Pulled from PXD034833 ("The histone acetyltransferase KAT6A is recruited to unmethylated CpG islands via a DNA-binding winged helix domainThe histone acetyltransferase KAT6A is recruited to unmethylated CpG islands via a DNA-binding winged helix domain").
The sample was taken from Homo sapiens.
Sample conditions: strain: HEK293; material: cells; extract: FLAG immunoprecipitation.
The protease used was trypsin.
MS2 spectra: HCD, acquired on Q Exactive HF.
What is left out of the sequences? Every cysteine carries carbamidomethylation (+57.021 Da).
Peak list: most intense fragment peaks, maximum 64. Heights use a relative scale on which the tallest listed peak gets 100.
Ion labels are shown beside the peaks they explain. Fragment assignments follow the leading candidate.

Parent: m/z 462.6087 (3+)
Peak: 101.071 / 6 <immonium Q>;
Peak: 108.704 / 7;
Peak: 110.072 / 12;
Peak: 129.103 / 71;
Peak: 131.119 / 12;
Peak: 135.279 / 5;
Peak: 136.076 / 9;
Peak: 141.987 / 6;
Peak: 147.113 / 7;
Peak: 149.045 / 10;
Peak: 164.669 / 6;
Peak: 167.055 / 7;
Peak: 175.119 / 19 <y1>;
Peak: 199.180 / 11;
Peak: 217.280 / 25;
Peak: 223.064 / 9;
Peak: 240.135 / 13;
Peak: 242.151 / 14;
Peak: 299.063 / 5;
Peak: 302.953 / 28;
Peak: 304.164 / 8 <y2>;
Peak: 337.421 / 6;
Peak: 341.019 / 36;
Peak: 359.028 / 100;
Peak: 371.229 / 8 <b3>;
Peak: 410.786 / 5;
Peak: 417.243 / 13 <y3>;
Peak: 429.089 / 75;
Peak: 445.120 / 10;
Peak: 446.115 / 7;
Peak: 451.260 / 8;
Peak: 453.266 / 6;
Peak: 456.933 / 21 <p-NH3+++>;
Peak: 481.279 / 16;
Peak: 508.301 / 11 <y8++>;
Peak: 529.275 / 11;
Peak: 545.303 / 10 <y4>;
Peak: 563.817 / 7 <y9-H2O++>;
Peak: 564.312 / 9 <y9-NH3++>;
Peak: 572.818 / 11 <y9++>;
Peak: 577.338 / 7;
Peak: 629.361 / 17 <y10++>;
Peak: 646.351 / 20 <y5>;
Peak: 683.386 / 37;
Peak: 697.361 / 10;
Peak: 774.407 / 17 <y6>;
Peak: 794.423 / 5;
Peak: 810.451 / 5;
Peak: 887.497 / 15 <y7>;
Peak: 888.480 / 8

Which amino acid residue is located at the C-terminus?
Arginine (R)

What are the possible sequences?
KIEKLQTQLER
Chance of being right: 0.99

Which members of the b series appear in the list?
b3.

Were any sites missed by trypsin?
The number of missed sites is 2: after K1 and K4.

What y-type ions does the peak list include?
y1, y2, y3, y4, y5, y6, y7, y8, y9 and y10.